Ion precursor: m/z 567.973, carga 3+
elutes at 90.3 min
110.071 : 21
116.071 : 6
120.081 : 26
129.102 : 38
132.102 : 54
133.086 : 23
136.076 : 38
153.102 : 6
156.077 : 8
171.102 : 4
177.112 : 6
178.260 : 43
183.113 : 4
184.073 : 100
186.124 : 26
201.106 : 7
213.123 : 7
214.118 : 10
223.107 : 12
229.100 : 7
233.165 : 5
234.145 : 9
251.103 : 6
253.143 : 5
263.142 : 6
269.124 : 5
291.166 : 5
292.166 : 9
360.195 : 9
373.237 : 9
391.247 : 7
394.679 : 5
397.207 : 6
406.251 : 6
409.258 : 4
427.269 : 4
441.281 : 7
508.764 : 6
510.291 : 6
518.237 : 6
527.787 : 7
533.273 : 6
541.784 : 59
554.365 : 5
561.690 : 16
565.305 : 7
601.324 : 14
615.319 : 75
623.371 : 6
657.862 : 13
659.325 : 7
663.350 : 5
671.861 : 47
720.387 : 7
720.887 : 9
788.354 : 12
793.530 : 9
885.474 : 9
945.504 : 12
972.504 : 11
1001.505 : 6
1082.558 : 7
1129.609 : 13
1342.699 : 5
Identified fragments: 132.102 -> y1; 263.142 -> y2; 360.195 -> y3; 214.118 -> b2; 441.281 -> b4; 554.365 -> b5; 945.504 -> b8; 1082.558 -> b9; 541.784 -> b9^2; 615.319 -> b10^2; 671.861 -> b11^2; 720.387 -> b12^2; 533.273 -> b9-NH3^2; 663.350 -> b11-NH3^2; 186.124 -> a2; 201.106 -> int(PM-CO); 229.100 -> int(PM); 110.071 -> imm(H); 120.081 -> imm(F); 720.887 -> b12^2 iso1
Possible identities:
#1 NVKVLDFEHFLPML, secure, 99%
Molecular formula: C81H124N18O20S
Theoretical neutral mass: 1700.8960 Da
Cleavages seen: 9 of 13
Protein match: Myosin light polypeptide 6 (MYL6, P60660)
Neutral mass: 1700.897 Da
Order not fixed by the main ion series: N1-V2, K3-V4, D6-E8

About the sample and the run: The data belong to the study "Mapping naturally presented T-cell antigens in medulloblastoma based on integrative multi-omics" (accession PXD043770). Material from Homo sapiens was analysed. Immunopeptidomics atlas of medulloblastoma: HLA class I and class II peptides were immunoprecipitated from tumors of patients and sequenced by LC-MS/MS to find tumor-associated antigens, compared against a benign immunopeptidome database and integrated with transcriptomic and epigenetic data. Each tumor gives HLA class I and, for some, class II eluates, often with repeated injections. The experiment did not involve protease digestion of the sample. Note that the data were acquired on Orbitrap Fusion Lumos with HCD fragmentation.